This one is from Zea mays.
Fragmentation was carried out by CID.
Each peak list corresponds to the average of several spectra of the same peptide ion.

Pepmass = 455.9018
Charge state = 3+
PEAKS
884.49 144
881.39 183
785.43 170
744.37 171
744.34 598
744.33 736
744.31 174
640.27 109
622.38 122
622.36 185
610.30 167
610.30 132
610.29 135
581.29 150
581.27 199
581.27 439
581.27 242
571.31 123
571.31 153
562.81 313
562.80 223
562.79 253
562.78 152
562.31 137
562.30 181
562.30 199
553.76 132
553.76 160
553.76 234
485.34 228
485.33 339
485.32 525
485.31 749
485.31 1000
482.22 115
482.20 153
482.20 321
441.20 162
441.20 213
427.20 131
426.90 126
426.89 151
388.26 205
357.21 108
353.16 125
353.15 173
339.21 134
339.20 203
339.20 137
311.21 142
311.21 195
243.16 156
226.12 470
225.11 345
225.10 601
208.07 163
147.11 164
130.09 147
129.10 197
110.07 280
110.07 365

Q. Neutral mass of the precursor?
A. (m/z − 1.00728) × 3 = 1364.684 Da.

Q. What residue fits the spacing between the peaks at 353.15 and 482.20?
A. The gap equals 129.05 and corresponds to glutamate (E), which has a residue mass of 129.04.

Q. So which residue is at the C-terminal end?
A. K = lysine.

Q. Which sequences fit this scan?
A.
  SHQEVYHPGALK [confident]

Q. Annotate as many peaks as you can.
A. 147.11 = y1 | 388.26 = y4 | 485.31 = y5 | 243.16 = y5²⁺ | 622.36 = y6 | 785.43 = y7 | 884.49 = y8 | 571.31 = y10²⁺ | 426.89 = y11³⁺ | 225.10 = b2 | 353.15 = b3 | 482.20 = b4 | 581.27 = b5 | 744.33 = b6 | 881.39 = b7 | 441.20 = b7²⁺ | 553.76 = b10²⁺ | 610.30 = b11²⁺ | 129.10 = y1-H2O | 130.09 = y1-NH3 | 562.30 = y10-H2O²⁺ | 562.79 = y10-NH3²⁺ | 226.12 = int. PGA | 339.20 = int. PGAL | 110.07 = imm. H